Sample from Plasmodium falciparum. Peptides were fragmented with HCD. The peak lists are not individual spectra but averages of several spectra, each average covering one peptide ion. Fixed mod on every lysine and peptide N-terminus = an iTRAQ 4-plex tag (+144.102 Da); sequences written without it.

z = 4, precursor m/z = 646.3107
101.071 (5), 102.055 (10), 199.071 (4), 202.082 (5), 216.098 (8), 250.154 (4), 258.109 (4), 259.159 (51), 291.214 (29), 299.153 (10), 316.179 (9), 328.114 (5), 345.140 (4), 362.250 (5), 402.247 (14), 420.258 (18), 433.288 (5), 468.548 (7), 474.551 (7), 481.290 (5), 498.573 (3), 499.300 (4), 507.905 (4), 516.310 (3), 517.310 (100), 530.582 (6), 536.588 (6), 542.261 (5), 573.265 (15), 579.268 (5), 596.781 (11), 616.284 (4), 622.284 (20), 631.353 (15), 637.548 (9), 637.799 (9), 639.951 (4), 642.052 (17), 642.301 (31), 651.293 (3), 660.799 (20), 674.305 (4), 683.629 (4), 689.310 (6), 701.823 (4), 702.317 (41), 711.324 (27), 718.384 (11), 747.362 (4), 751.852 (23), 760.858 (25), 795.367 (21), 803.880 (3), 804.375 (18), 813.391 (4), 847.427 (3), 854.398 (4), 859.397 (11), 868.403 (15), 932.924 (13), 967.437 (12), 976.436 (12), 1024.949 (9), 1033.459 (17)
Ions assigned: y1+ +K at 291.214 | y2+ +E at 420.258 | y3+ +P at 517.310 | y4+ +N at 631.353 | y4++ at 316.179 | y5+ +S at 718.384 | y6+ +E at 847.427 | b10++ at 660.799 | b11++ +T at 711.324 | b11+++ at 474.551 | b12++ +V at 760.858 | b13++ +S at 804.375 | b13+++ at 536.588 | b14++ +Q at 868.403 | b14+++ at 579.268 | b15++ +E at 932.924 | b15+++ at 622.284 | b16++ +S at 976.436 | b16+++ at 651.293 | b17++ +N at 1033.459 | b17+++ at 689.310 | y2-H2O+ at 402.247 | y3-H2O+ at 499.300 | y3-H2O++ at 250.154 | b11-H2O++ at 702.317 | b12-H2O++ at 751.852 | b13-H2O++ at 795.367 | b14-H2O++ at 859.397 | b16-H2O++ at 967.437 | b17-NH3++ at 1024.949 | prec-NH3++++ at 642.052 | int SN at 202.082 | int SQ at 216.098 | int QE at 258.109 | int SQE at 345.140 | immonium Q at 101.071 | immonium E at 102.055 | prec-NH3++++ M+1 at 642.301
Sequences that fit:
1. NAHETVEHEETVSQESNPEK	0.99
Modified residues: only the fixed ones
Chemical formula: C101[13C]6H168N30[15N]2O42
Share of listed intensity explained: 76%
Bond coverage: 10 of 19
Order not fixed by the main ion series: N1-E10